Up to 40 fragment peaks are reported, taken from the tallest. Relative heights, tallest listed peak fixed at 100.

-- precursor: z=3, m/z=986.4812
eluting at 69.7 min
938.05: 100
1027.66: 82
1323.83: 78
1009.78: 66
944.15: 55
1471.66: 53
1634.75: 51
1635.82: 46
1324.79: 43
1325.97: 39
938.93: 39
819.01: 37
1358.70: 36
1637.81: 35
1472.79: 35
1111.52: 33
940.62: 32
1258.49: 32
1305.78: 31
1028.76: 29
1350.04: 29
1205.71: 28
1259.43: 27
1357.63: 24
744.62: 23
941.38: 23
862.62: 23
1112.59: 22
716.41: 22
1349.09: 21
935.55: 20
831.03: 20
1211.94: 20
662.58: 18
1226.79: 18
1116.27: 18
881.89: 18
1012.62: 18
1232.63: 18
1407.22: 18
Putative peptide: C(pyrocam)PFPSRPDNGFVNYPAKPTLYYKDK
Estimated confidence: 80%
Close rivals: something else, 20%
Peak labels:
ion	m/z
b24^3+	938.05
y8	1027.66
y11	1323.83
y17^2+	1009.78
b13	1471.66
b14	1634.75
b14 13C	1635.82
y11 13C	1324.79
b13 13C	1472.79
b10	1111.52
b11	1258.49
y11-18	1305.78
y8 13C	1028.76
b11 13C	1259.43
b12	1357.63
b10 13C	1112.59
y5	716.41
b23^2+	1349.09
y11^2+	662.58
y10	1226.79

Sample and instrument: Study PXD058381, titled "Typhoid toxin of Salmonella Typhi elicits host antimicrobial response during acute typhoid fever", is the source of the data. The sample comes from Homo sapiens. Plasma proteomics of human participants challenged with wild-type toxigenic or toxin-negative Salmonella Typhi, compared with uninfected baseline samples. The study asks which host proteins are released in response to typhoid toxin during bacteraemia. The digest was prepared with trypsin. Setup: LTQ Orbitrap Elite, CID. The fragment scans are low resolution (about ±0.5 m/z).